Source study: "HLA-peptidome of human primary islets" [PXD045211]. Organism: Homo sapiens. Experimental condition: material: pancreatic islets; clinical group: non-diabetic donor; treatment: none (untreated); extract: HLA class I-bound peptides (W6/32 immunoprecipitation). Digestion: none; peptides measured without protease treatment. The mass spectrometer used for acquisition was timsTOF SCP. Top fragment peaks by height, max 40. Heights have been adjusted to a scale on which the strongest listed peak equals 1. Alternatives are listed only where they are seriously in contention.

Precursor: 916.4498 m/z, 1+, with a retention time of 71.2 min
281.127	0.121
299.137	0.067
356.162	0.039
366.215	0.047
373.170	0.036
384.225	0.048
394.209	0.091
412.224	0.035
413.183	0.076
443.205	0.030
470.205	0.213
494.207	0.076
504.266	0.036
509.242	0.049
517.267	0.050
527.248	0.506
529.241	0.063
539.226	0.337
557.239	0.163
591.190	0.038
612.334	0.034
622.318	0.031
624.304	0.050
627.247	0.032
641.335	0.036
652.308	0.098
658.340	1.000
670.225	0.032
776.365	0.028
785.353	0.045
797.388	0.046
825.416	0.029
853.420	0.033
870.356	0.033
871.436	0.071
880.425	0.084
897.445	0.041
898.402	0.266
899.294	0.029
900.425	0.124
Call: [-17.0265]-QFPGGSIDL [99%]
Chemical formula: C42H61N9O14; Theoretical neutral mass: 915.4338 Da; Share of listed intensity explained: 64%; Backbone bonds with an ion: 6 of 8; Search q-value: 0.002; Protein match: Ethylmalonyl-CoA decarboxylase (ECHDC1, Q9NTX5); Residues: 49-57; Organism: Homo sapiens; Precursor neutral mass: 915.443 Da
What each peak is:
* 504.266 = y5
* 658.340 = y7
* 356.162 = b3
* 413.183 = b4
* 470.205 = b5
* 557.239 = b6
* 785.353 = b8
* 539.226 = b6-H2O
* 652.308 = b7-H2O
* 529.241 = a6
* 299.137 = int(PGGS)
* 373.170 = int(GSID)
* 412.224 = int(PGGSI)
* 527.248 = int(PGGSID)